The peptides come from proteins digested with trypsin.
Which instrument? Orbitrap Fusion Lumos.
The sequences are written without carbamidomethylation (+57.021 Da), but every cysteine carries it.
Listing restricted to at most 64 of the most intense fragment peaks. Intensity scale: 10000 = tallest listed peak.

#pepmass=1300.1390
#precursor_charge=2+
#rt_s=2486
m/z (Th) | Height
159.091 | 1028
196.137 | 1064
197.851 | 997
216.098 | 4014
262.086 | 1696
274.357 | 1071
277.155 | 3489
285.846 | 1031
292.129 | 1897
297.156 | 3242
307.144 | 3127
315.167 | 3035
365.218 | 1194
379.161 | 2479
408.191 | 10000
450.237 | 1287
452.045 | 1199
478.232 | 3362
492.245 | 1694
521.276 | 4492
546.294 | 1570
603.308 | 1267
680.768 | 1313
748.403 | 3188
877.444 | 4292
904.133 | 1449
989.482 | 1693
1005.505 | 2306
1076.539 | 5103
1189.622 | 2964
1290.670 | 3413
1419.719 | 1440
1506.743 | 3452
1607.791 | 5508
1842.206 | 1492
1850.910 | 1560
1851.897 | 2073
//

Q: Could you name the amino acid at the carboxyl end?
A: K, that is, lysine.

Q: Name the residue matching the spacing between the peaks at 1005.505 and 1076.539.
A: Measured gap 71.034 versus residue mass 71.037: a match to alanine (A).

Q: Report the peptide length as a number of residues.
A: The peptide has 23 residues.

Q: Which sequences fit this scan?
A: VSQYLGTGWTSETLAQENLITCK
Match probability: 0.99

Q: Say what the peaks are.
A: 307.144 y2, 408.191 y3, 521.276 y4, 748.403 y6, 877.444 y7, 1005.505 y8, 1076.539 y9, 1189.622 y10, 1290.670 y11, 1419.719 y12, 1506.743 y13, 1607.791 y14, 1850.910 y16, 315.167 b3, 478.232 b4, 1851.897 b17, 297.156 b3-H2O, 450.237 a4, 216.098 int SQ, 262.086 int TC, 277.155 int YL, 292.129 int QY, 379.161 int SQY, 492.245 int SQYL, 159.091 immonium W

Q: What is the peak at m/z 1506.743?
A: m/z 1506.743 = y13; the last 13 residues (SETLAQENLITCK), charge 1+.

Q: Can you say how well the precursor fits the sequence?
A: The m/z should be 1300.1391 in theory, so the error is 0.0 ppm.

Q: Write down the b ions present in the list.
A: b3, b4 and b17.